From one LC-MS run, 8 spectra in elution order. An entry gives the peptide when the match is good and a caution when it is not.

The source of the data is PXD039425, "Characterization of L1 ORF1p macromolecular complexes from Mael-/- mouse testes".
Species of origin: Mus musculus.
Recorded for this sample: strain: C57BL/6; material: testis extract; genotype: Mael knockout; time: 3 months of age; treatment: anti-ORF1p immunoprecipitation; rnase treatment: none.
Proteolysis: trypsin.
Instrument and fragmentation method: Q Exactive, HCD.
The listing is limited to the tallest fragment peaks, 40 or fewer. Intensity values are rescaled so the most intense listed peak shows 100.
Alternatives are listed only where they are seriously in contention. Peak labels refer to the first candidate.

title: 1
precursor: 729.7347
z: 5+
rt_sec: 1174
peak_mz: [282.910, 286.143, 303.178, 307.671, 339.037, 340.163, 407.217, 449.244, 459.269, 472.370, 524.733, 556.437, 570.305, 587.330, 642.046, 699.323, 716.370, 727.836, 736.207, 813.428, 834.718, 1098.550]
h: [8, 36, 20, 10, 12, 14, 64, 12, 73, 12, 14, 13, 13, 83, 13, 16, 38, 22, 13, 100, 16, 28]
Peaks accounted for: 303.178 -> y2+ +QR, 459.269 -> y4+ +GV, 587.330 -> y5+ +Q, 716.370 -> y6+ +E, 813.428 -> y7+ +P, 407.217 -> y7++, 1098.550 -> y10+ +PST, 834.718 -> y23+++, 286.143 -> b3+ +SPT, 570.305 -> y5-NH3+, 340.163 -> internal-PQN
Candidate peptides:
1. SPTPQNQDGDTM[Oxidation]VEKGSDHSSDKSPSTPEQGVQR isolated at M+2 (prob. 0.50)

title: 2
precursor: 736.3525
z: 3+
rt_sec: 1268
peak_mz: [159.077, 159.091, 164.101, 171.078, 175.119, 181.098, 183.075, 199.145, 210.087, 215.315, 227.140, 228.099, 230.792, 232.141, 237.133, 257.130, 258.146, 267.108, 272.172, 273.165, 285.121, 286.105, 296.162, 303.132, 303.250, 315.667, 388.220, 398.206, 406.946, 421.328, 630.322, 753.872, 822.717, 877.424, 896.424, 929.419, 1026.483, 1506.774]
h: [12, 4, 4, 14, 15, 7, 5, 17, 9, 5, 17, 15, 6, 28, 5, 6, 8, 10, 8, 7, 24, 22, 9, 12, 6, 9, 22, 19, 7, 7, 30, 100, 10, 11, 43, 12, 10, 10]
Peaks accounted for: 175.119 -> y1+ +R, 232.141 -> y2+ +G, 181.098 -> y3++ +E, 630.322 -> y6+ +P[Oxidation]GV, 315.667 -> y6++, 929.419 -> y9+ +P[Oxidation]GE, 1026.483 -> y10+ +P, 753.872 -> y15++, 896.424 -> y18++ +P[Oxidation]GD, 159.077 -> b2+ +GT, 303.132 -> b4+ +SG, 228.099 -> b3-H2O+, 285.121 -> b4-H2O+, 398.206 -> b5-H2O+, 171.078 -> internal-P[Oxidation]G, 199.145 -> internal-LP[Oxidation]-CO, 227.140 -> internal-LP[Oxidation], 258.146 -> internal-SGL, 286.105 -> internal-P[Oxidation]GD
Candidate peptides:
1. GTSGLP[Oxidation]GDP[Oxidation]GPRGPP[Oxidation]GEP[Oxidation]GVEGR (prob. 0.35)

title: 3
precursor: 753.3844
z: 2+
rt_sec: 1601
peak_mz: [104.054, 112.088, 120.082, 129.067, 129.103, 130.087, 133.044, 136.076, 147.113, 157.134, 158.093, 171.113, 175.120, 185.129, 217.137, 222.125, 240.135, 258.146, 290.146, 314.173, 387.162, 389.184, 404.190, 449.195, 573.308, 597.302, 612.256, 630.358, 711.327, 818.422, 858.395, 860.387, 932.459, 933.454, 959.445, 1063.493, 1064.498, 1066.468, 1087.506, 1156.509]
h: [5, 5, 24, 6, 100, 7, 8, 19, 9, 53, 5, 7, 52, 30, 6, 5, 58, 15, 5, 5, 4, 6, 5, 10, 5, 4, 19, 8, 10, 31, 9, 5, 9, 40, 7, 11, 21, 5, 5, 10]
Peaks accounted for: 175.120 -> y1+ +R, 290.146 -> y2+ +D, 404.190 -> y3+ +N, 630.358 -> y5+ +LL, 818.422 -> y7+ +GM, 933.454 -> y8+ +N[Deamidated], 1064.498 -> y9+ +M, 185.129 -> b2+ +AI, 314.173 -> b3+ +E, 573.308 -> b5+ +KM, 158.093 -> y1-NH3+, 387.162 -> y3-NH3+, 858.395 -> b8-H2O+, 157.134 -> a2+, 240.135 -> internal-EK-H2O, 258.146 -> internal-EK, 389.184 -> internal-EKM, 104.054 -> M immonium, 112.088 -> R-NH3 immonium
Candidate peptides:
1. AIEKMN[Deamidated]GMLLNDR (prob. 0.90)
Share of listed intensity explained: 56%; Residues whose order the peaks leave open: A1-I2, G7-M8

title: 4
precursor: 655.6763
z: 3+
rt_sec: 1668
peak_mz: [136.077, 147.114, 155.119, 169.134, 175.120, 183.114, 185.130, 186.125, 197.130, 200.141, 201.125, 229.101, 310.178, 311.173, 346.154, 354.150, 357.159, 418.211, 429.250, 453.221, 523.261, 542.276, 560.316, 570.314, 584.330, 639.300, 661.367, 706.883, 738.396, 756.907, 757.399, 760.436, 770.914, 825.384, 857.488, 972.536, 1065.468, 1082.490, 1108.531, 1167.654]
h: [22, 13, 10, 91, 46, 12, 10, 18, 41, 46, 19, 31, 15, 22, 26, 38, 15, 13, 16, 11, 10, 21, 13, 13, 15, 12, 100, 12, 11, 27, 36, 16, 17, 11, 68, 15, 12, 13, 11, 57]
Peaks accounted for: 175.120 -> y1+ +R, 560.316 -> y4+ +QKE, 661.367 -> y5+ +T, 760.436 -> y6+ +V, 857.488 -> y7+ +P, 429.250 -> y7++, 1167.654 -> y10+ +PVN, 584.330 -> y10++, 756.907 -> y13++ +C[Carbamidomethyl]GK, 570.314 -> y15+++ +PV, 354.150 -> b3+ +C[Pyro-carbamidomethyl]LP, 453.221 -> b4+ +V, 1108.531 -> b10+, 229.101 -> a2+, 169.134 -> internal-PV-CO, 183.114 -> internal-VT-H2O, 186.125 -> internal-GK, 197.130 -> internal-PV, 201.125 -> internal-VT, 311.173 -> internal-PVN, 346.154 -> internal-C[Carbamidomethyl]GK, 357.159 -> internal-PVC[Carbamidomethyl], 542.276 -> internal-PVC[Carbamidomethyl]GK
Candidate peptides:
1. C[Pyro-carbamidomethyl]LPVC[Carbamidomethyl]GKPVNPVTQKER (prob. 0.70)

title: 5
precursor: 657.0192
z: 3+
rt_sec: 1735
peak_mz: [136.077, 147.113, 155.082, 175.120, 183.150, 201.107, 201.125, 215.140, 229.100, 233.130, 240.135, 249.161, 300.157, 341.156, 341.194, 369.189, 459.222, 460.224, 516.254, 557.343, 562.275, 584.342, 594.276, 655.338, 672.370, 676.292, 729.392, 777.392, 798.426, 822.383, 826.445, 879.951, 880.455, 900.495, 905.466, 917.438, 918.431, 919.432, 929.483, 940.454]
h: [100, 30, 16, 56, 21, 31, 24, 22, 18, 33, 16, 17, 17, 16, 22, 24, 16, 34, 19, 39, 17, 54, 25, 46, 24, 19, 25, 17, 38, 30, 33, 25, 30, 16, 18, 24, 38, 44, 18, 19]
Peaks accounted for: 175.120 -> y1+ +R, 557.343 -> y5+, 672.370 -> y6+ +N[Deamidated], 729.392 -> y7+ +G, 826.445 -> y8+ +P, 798.426 -> y16++, 879.951 -> y17++ +Y, 655.338 -> y6-NH3+, 183.150 -> a2+, 341.194 -> internal-SRP, 136.077 -> Y immonium, 880.455 -> y17++ 13C
Candidate peptides:
1. IPYGGSRPMAIPGN[Deamidated]ATIPR (prob. 0.90)
Share of listed intensity explained: 40%; Residues whose order the peaks leave open: I1-P2, G4-I11, A15-P18

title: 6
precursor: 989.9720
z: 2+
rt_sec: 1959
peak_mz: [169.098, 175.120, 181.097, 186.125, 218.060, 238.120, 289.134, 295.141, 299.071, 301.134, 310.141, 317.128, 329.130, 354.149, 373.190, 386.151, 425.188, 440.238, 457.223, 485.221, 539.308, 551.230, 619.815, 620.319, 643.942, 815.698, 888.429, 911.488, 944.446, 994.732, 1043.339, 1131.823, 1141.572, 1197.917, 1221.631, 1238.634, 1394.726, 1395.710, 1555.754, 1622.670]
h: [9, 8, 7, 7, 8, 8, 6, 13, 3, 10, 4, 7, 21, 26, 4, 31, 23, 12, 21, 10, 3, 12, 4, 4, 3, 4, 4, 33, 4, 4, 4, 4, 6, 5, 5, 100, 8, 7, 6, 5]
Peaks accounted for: 175.120 -> y1+ +R, 440.238 -> y3+ +HQ, 539.308 -> y4+ +V, 911.488 -> y7+ +PFQ, 1141.572 -> y9+ +TE, 1238.634 -> y10+ +P, 619.815 -> y10++, 1394.726 -> y12+ +GV, 354.149 -> b3+ +C[Pyro-carbamidomethyl]IP, 425.188 -> b4+ +A, 169.098 -> internal-PA, 218.060 -> internal-C[Carbamidomethyl]G, 317.128 -> internal-C[Carbamidomethyl]GV, 329.130 -> internal-PAC[Carbamidomethyl], 373.190 -> internal-PFQ, 386.151 -> internal-PAC[Carbamidomethyl]G, 485.221 -> internal-PAC[Carbamidomethyl]GV, 620.319 -> y10++ 13C
Candidate peptides:
1. C[Pyro-carbamidomethyl]IPAC[Carbamidomethyl]GVPTEPFQVHQR (prob. 0.70)

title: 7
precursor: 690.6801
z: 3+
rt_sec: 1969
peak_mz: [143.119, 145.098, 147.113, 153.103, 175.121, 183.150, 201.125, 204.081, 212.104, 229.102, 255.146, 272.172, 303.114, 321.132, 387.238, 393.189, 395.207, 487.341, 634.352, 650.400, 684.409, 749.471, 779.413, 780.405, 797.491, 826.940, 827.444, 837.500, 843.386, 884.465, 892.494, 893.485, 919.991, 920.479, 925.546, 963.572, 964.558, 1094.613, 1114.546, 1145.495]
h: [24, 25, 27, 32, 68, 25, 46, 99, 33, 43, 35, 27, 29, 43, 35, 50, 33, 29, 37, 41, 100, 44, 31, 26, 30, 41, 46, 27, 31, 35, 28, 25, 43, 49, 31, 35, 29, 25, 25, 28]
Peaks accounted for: 175.121 -> y1+ +R, 272.172 -> y2+ +P, 684.409 -> y6+, 797.491 -> y7+ +L, 925.546 -> y8+ +Q, 826.940 -> y14++, 884.465 -> y15++ +N[Deamidated], 919.991 -> y16++ +A, 303.114 -> b3+ +C[Carbamidomethyl]AA, 1145.495 -> b10+, 843.386 -> b15++, 255.146 -> y2-NH3+, 204.081 -> a2+, 827.444 -> y14++ 13C
Candidate peptides:
1. C[Carbamidomethyl]AAN[Deamidated]GRWVNDQLGIELPR (prob. 0.65)
2. C[Carbamidomethyl]AANGRWVN[Deamidated]DQLGIELPR (prob. 0.30)
Positional isomers that this scan does not fully resolve.

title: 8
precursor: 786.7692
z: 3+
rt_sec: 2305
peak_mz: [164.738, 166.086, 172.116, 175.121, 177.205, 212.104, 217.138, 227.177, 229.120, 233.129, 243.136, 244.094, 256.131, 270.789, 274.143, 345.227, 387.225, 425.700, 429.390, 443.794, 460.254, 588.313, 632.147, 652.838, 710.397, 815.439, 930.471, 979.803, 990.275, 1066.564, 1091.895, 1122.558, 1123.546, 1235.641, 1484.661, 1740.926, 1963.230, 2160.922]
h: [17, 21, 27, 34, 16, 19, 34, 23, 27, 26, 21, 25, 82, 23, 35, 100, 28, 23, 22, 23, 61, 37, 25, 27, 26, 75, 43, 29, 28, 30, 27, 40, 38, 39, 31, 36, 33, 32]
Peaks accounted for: 175.121 -> y1+ +R, 345.227 -> y3+ +GI, 460.254 -> y4+ +N[Deamidated], 588.313 -> y5+ +Q, 815.439 -> y7+ +NL, 274.143 -> b3+ +SSV, 387.225 -> b4+ +L, 256.131 -> b3-H2O+, 710.397 -> b7-H2O+
Candidate peptides:
1. SSVLLLDQMKDSLINLQN[Deamidated]GIR (prob. 0.90)
Share of listed intensity explained: 37%; Protein match: Protein Aster-B (Gramd1b, Q80TI0); Residues whose order the peaks leave open: S1-V3, L5-I14, N15-L16, G19-I20